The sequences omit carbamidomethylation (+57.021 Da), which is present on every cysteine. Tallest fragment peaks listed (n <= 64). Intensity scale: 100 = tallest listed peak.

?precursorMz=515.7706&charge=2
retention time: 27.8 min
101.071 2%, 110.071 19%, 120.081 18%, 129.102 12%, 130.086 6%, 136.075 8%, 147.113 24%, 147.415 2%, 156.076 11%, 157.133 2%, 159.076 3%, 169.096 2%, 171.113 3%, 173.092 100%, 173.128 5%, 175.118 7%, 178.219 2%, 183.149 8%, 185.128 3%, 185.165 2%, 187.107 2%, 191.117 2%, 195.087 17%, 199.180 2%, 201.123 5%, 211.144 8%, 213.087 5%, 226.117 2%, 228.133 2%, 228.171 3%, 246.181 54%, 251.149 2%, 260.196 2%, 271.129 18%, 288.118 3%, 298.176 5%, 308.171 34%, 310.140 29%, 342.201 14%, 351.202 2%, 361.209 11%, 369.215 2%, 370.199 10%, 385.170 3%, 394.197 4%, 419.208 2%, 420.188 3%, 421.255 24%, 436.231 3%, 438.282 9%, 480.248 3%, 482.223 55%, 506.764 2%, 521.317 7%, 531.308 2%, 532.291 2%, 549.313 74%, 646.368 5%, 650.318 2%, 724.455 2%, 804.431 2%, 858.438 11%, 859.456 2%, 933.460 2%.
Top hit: GHLLQPPDPG
Chance of being right: 99%
Modifications: none
Precursor mass error: +2.2 ppm
Backbone bonds with an ion: 7 of 9
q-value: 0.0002
Measured neutral mass: 1029.527 Da
Order not shown by the fragments: G1-H2, P9-G10
Peak annotations: 173.092 y2+, 288.118 y3+, 385.170 y4+, 482.223 y5+, 195.087 b2+, 308.171 b3+, 421.255 b4+, 549.313 b5+, 646.368 b6+, 858.438 b8+, 531.308 b5-H2O+, 532.291 b5-NH3+, 521.317 a5+, 506.764 p-H2O++, 213.087 internal-PD, 226.117 internal-QP, 251.149 internal-HL, 310.140 internal-PPD, 101.071 immonium Q, 110.071 immonium H

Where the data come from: Recorded for this sample: run type: standard; material: synthetic tryptic peptide pool. These are HCD spectra acquired on Orbitrap Fusion ETD. These are synthetic peptides, not a digest.